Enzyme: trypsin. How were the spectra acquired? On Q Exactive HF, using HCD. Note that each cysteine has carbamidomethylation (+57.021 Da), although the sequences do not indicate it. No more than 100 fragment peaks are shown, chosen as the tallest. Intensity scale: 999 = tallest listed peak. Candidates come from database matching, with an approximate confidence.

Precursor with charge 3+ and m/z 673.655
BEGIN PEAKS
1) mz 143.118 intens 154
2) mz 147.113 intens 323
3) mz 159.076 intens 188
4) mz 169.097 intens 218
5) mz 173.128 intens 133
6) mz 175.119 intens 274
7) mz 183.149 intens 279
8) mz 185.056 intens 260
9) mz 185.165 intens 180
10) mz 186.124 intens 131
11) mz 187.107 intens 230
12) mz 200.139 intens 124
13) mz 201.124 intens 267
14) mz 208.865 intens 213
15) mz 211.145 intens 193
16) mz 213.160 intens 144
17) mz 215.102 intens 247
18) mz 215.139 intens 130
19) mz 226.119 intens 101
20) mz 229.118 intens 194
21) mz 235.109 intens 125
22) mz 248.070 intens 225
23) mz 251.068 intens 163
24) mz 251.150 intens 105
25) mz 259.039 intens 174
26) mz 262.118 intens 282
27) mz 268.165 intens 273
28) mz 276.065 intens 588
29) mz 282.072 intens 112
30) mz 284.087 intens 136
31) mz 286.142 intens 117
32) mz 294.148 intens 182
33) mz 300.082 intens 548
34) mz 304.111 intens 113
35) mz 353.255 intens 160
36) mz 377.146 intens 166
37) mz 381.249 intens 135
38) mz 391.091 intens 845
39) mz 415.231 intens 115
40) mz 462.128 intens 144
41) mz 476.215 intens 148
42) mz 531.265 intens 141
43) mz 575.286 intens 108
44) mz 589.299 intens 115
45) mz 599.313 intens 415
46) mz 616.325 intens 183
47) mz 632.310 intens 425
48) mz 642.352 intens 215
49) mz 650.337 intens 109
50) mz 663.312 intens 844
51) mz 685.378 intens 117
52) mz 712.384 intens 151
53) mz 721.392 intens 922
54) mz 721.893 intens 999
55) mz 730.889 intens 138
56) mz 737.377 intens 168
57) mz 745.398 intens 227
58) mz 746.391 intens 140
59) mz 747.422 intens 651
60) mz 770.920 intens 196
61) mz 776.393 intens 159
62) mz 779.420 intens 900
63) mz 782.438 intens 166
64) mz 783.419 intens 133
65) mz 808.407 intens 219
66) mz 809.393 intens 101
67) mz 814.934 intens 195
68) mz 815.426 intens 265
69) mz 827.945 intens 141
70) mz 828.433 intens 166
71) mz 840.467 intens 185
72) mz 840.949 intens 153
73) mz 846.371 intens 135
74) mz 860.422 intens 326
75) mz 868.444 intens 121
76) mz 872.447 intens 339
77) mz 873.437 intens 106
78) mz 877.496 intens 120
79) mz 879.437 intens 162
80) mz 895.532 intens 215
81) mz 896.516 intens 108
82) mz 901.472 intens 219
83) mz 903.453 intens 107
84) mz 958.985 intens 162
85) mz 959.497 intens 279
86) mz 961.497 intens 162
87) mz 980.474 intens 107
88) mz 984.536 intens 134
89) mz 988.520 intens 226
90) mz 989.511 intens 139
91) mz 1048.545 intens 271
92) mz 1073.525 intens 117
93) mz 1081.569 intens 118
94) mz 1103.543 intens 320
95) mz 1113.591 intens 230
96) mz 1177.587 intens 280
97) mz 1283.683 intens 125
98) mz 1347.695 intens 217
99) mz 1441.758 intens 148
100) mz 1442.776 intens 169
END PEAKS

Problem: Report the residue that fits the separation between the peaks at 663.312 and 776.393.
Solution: The peaks are 113.081 apart, matching leucine or isoleucine (L/I) with residue mass 113.084.

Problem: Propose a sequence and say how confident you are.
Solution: DCDAPLGIESGKIPNSAM(ox)K (confident, 99%)

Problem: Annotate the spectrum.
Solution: 147.113 [y1]; 248.070 [a2]; 268.165 [PLG internal]; 276.065 [b2]; 294.148 [y2]; 381.249 [PLGI internal]; 391.091 [b3]; 462.128 [b4]; 589.299 [y11++]; 599.313 [y6-CH4SO]; 663.312 [y6]; 721.893 [y14-H2O++]; 730.889 [y14++]; 747.422 [y15-CH4SO++]; 776.393 [y7]; 779.420 [y15++]; 814.934 [y16++]; 872.447 [y17++]; 1048.545 [y10]; 1113.591 [y11-CH4SO]; 1177.587 [y11]; 1347.695 [y13]; 1442.776 [y14-H2O]

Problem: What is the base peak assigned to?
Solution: Ion: y14-H2O++. m/z: 721.893. Corresponds to the last 14 residues (LGIESGKIPNSAMK), charge 2+ after loss of water.

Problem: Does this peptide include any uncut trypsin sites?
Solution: 1 (after K12).

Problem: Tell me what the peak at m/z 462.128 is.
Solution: Peak at m/z 462.128, assigned b4: the first 4 residues (DCDA), charge 1+.

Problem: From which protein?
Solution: F5/8 type C domain-containing protein (PMEA_00001637, A0AAU9WC68, Pocillopora meandrina), residues 1 to 19.